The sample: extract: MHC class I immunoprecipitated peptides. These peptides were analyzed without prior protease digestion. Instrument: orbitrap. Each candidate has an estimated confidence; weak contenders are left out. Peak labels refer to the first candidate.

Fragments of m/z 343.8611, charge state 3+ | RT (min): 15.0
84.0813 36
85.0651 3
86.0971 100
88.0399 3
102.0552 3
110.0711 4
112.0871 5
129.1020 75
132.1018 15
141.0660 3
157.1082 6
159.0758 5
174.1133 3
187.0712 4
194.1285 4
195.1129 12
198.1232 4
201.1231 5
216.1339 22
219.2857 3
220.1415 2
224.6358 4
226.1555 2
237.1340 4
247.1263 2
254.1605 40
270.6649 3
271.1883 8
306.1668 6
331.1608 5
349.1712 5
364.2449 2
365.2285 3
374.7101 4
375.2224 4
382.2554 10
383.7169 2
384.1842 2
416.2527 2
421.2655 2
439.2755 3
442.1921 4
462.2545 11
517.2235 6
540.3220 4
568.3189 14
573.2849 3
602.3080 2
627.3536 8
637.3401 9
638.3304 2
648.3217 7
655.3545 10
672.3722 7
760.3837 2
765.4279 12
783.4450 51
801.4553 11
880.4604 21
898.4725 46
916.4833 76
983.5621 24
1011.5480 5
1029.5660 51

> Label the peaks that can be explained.
| m/z | ion |
|---|---|
| 132.1018 | y1+ |
| 247.1263 | y2+ |
| 375.2224 | y3+ |
| 462.2545 | y4+ |
| 648.3217 | y6+ |
| 254.1605 | b2+ |
| 382.2554 | b3+ |
| 439.2755 | b4+ |
| 220.1415 | b4++ |
| 568.3189 | b5+ |
| 655.3545 | b6+ |
| 783.4450 | b7+ |
| 898.4725 | b8+ |
| 573.2849 | y5-H2O+ |
| 237.1340 | b2-NH3+ |
| 364.2449 | b3-H2O+ |
| 365.2285 | b3-NH3+ |
| 421.2655 | b4-H2O+ |
| 637.3401 | b6-H2O+ |
| 638.3304 | b6-NH3+ |
| 765.4279 | b7-H2O+ |
| 383.7169 | b7-NH3++ |
| 880.4604 | b8-H2O+ |
| 540.3220 | a5+ |
| 627.3536 | a6+ |
| 1029.5660 | parent+ |
| 159.0758 | GE-CO internal |
| 187.0712 | GE internal |
| 198.1232 | SK-H2O internal |
| 216.1339 | SK internal |
| 226.1555 | PK internal |
| 331.1608 | SKD internal |
| 84.0813 | imm K-NH3 |
| 86.0971 | imm L/I |
| 88.0399 | imm D |
| 102.0552 | imm E |
| 112.0871 | imm R-NH3 |

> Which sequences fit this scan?
1. RPKGESKDL [firm, 99%]